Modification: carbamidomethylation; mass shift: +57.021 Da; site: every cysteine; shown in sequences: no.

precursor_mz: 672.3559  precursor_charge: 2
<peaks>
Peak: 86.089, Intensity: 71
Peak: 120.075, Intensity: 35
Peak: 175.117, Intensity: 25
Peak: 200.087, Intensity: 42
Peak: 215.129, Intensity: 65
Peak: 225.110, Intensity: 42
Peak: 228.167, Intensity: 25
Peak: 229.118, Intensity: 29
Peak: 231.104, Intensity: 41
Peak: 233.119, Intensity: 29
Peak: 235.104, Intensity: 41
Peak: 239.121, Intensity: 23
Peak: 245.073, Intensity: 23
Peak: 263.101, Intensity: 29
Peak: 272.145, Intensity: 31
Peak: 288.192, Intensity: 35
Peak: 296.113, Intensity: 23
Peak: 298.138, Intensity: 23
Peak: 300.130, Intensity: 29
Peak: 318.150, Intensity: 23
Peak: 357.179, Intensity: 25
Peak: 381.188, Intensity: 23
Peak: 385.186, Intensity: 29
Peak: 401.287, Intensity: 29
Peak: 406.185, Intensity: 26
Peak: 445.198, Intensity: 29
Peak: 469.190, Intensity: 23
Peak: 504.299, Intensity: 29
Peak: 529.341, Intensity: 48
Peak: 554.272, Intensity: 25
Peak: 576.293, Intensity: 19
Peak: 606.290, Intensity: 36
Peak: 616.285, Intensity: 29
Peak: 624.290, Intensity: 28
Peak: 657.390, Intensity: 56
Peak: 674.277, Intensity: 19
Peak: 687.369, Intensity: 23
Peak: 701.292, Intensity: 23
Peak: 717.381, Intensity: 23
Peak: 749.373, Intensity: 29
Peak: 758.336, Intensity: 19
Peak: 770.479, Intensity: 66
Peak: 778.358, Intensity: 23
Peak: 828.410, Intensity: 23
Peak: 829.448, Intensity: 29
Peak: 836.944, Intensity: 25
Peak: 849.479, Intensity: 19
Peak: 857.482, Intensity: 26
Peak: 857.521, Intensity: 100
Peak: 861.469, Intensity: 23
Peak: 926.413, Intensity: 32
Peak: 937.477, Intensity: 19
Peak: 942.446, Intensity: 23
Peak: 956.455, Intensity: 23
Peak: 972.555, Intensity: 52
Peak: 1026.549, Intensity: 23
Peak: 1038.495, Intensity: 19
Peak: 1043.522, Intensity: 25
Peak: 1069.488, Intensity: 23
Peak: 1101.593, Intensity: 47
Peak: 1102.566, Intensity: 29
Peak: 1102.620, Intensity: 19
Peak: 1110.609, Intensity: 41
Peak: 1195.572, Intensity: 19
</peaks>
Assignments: 175.117: y1, 401.287: y3, 529.341: y4, 770.479: y6, 857.521: y7, 972.555: y8, 1101.593: y9, 469.190: b4-H2O, 926.413: b8-NH3, 1038.495: b9-H2O
Leading candidate: ELEDSLQQLLR, probability 0.99
Modified residues: none | Formula: C57H98N16O21 | Theoretical neutral mass: 1342.7092 Da | Precursor mass error: -8.9 ppm | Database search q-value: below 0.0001 | Protein: Nesprin-2 (SYNE2, Q8WXH0) | Taxon: Homo sapiens | Precursor neutral mass: 1342.697 Da

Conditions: Sample source (organism): Homo sapiens. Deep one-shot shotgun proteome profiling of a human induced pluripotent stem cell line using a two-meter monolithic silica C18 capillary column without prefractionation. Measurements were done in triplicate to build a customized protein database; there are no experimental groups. Proteins were subjected to digestion with trypsin. The peptides were measured on TripleTOF 5600.